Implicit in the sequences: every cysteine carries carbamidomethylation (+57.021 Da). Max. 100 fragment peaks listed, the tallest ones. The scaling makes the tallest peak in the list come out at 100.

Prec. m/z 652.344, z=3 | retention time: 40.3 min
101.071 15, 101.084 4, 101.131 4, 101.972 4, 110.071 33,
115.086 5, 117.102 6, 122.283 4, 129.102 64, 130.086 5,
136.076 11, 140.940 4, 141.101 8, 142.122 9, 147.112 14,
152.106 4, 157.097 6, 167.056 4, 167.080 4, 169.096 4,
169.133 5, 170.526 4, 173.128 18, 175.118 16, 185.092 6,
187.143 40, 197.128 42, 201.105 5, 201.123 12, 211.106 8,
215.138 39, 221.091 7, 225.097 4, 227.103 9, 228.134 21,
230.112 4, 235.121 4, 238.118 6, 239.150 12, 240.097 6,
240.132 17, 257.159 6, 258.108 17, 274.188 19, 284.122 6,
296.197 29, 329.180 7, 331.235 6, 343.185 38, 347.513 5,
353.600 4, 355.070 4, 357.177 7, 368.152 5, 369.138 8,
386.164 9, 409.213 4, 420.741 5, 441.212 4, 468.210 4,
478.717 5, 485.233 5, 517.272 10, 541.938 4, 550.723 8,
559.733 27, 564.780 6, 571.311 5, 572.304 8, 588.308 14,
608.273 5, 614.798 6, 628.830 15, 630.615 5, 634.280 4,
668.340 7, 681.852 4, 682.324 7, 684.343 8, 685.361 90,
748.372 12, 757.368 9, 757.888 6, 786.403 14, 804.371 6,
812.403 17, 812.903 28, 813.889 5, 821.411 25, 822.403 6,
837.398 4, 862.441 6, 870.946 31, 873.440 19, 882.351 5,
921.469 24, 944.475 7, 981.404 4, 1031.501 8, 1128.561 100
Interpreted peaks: 101.071 [immonium Q], 141.101 [internal-PA-CO], 157.097 [internal-PS-CO], 167.080 [internal-PS-H2O], 169.096 [internal-PA], 173.128 [internal-TV-CO], 175.118 [y1], 185.092 [internal-PS], 187.143 [a2], 197.128 [b2-H2O], 201.123 [internal-TV], 215.138 [b2], 228.134 [internal-VQ], 230.112 [internal-QE-CO], 240.097 [internal-QE-H2O], 257.159 [y2-NH3], 258.108 [internal-QE], 274.188 [y2], 296.197 [b3-H2O], 329.180 [internal-TVQ], 343.185 [y6^2+], 357.177 [internal-VQE], 386.164 [internal-QEQ], 485.233 [internal-VQEQ], 517.272 [y4], 564.780 [y11^2+], 571.311 [b5], 588.308 [y5], 628.830 [y12^2+], 668.340 [y6-NH3], 684.343 [y13-NH3^2+], 685.361 [y6], 748.372 [y14-H2O^2+], 786.403 [y7], 812.403 [y15-H2O^2+], 812.903 [y15-NH3^2+], 821.411 [y15^2+], 870.946 [y16^2+], 873.440 [y8], 921.469 [y17^2+], 944.475 [y9], 1031.501 [y10], 1128.561 [y11]
Suggested sequence: ITVQEQKPSASTPANEVR
Match probability: 99%
Mods: none; Elemental formula: C82H139N25O30; Intensity explained: 65%; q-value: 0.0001; Measured neutral mass: 1954.010 Da; Order not fixed by the main ion series: Q4-E5, N15-E16

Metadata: Organism: Marchantia polymorpha. Sample details: run type: fraction series; material: thallus with rhizoids; pooled conditions: Tak-1, Tak-2, Mpfer-1, Mpmri-1; extract: strong cation exchange fractionation; fraction: SCX fraction 7. The protease used was trypsin. Instrument: Q Exactive Plus; fragmentation: HCD.